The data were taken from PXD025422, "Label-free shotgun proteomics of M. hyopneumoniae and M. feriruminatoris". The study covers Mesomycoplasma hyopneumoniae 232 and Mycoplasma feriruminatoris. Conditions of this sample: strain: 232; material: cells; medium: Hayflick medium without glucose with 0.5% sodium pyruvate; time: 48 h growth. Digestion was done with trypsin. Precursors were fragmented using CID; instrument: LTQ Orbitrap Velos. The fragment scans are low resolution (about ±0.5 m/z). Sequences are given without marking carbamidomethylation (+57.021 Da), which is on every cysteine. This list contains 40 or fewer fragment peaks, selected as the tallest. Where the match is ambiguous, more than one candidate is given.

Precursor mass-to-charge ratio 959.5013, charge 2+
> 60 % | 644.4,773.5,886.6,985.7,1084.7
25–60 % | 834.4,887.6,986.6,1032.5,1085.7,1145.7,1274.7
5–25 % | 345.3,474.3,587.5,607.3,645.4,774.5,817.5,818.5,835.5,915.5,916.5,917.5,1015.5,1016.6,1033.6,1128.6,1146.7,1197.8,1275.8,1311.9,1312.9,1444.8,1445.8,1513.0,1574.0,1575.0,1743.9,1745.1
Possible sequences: {"DYQAENIVVLEGLEAVR": 0.99}
Modifications: none
Precursor error: +1.9 ppm
Matched intensity: 99%
Source protein: DNA topoisomerase (ATP-hydrolyzing) (gyrB, Q601D2)
Location: 4-20
Species: Mesomycoplasma hyopneumoniae
Neutral mass: 1916.988 Da
Marked peaks:
y3+: 345.3
y4+: 474.3
y5+: 587.5
b5+: 607.3
y6+: 644.4
y6+ isotope: 645.4
y7+: 773.5
y7+ isotope: 774.5
b7-NH3+: 817.5
b7-NH3+ isotope: 818.5
b7+: 834.4
b7+ isotope: 835.5
y8+: 886.6
y8+ isotope: 887.6
b8-H2O+: 915.5
b8-NH3+: 916.5
b8-NH3+ isotope: 917.5
y9+: 985.7
y9+ isotope: 986.6
b9-NH3+: 1015.5
b9-NH3+ isotope: 1016.6
b9+: 1032.5
b9+ isotope: 1033.6
y10+: 1084.7
y10+ isotope: 1085.7
b10-NH3+: 1128.6
b10+: 1145.7
b10+ isotope: 1146.7
y11+: 1197.8
b11+: 1274.7
b11+ isotope: 1275.8
y12+: 1311.9
y12+ isotope: 1312.9
b13+: 1444.8
b13+ isotope: 1445.8
b14+: 1574.0
b14+ isotope: 1575.0
b16+: 1743.9
b16+ isotope: 1745.1